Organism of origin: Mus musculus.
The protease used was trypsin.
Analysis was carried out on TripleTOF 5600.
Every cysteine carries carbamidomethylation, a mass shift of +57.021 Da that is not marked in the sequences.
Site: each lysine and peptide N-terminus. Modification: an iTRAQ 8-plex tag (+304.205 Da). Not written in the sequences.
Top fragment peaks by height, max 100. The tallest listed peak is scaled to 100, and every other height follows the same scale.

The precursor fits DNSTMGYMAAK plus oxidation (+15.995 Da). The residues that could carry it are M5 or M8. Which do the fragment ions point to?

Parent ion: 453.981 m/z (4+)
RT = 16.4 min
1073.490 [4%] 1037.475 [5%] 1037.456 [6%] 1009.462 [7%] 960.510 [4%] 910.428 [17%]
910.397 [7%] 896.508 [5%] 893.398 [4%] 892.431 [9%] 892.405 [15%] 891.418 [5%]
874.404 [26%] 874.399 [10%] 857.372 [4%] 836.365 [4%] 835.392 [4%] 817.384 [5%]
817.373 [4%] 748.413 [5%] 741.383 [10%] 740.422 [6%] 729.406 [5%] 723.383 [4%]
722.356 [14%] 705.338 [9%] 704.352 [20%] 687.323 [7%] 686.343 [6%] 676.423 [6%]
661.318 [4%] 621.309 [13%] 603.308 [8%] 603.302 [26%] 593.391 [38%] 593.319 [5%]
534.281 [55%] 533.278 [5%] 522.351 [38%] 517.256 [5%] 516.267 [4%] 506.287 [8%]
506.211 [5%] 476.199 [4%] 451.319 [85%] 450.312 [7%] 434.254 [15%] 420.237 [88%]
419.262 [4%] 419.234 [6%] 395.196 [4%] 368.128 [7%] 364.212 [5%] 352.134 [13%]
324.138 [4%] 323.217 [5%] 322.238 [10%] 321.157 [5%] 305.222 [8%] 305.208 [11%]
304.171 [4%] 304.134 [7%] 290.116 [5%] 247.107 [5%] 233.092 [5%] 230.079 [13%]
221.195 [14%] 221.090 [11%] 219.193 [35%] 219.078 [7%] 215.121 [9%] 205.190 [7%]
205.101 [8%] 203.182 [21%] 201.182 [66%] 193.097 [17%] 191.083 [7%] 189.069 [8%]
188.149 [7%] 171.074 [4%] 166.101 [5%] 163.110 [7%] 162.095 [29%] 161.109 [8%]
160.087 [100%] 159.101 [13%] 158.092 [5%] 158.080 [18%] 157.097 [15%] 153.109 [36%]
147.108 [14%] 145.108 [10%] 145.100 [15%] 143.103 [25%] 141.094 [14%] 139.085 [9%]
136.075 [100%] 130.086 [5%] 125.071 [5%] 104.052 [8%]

The ion evidence from y4 at 740.422, b6 at 910.428 and b7 at 1073.490 matches a modified M8 and not a modification on M5. With the modification at M8, the peptide reads DNSTMGYM(ox)AAK.

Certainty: 99%
Peak annotations:
104.052  imm(M)
136.075  imm(Y)
189.069  MG internal
191.083  M(ox)A-CO internal
193.097  GY-CO internal
219.078  M(ox)A internal
221.090  GY internal
290.116  TMG internal
352.134  MGY internal
368.128  GYM(ox) internal
420.237  b1
451.319  y1
506.287  a2
516.267  b2-H2O
517.256  b2-NH3
522.351  y2
534.281  b2
593.319  a3
593.391  y3
603.302  b3-H2O
621.309  b3
676.423  y4-CH4SO
704.352  b4-H2O
705.338  b4-NH3
722.356  b4
740.422  y4
835.392  b5-H2O
836.365  b5-NH3
892.405  b6-H2O
893.398  b6-NH3
896.508  y6-CH4SO
910.428  b6
960.510  y6
1073.490  b7